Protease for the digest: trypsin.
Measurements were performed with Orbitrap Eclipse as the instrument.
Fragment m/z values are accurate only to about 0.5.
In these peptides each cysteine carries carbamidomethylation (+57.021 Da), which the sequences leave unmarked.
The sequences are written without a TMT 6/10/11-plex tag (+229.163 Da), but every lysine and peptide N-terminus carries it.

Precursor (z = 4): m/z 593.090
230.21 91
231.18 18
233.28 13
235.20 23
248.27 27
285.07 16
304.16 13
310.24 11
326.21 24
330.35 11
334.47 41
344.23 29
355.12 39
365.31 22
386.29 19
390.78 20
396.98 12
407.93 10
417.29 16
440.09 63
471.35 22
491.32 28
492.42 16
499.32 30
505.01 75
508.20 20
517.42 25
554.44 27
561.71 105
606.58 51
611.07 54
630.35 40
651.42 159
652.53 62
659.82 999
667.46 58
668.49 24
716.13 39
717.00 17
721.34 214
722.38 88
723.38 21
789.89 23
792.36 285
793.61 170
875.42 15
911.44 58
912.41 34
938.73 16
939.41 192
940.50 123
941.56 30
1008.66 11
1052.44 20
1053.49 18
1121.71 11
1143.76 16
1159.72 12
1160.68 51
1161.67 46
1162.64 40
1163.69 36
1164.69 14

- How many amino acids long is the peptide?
  It contains 16 residues.

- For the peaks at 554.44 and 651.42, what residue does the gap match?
  A gap of 96.98 fits proline (P), residue mass 97.05.

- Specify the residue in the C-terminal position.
  Arginine (R)

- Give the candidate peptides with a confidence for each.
  NFDDAFLPVLKPHLER (0.99)

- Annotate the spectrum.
  y4 (554.44) | y5 +P (651.42) | y5++ (326.21) | y6++ +K (505.01) | y7++ +L (561.71) | y8++ +V (611.07) | y9++ +P (659.82) | y10++ +L (716.13) | b1 +N (344.23) | b2 +F (491.32) | b4 +DD (721.34) | b5 +A (792.36) | b6 +F (939.41) | b7 +L (1052.44) | a6 (911.44) | y5 M+1 (652.53) | b4 M+1 (722.38) | b6 M+1 (940.50)

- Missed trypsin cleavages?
  No missed cleavages.

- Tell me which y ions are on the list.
  y4, y5, y6, y7, y8, y9 and y10.

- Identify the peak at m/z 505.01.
  Ion: y6++. m/z: 505.01. Corresponds to the last 6 residues (KPHLER), charge 2+.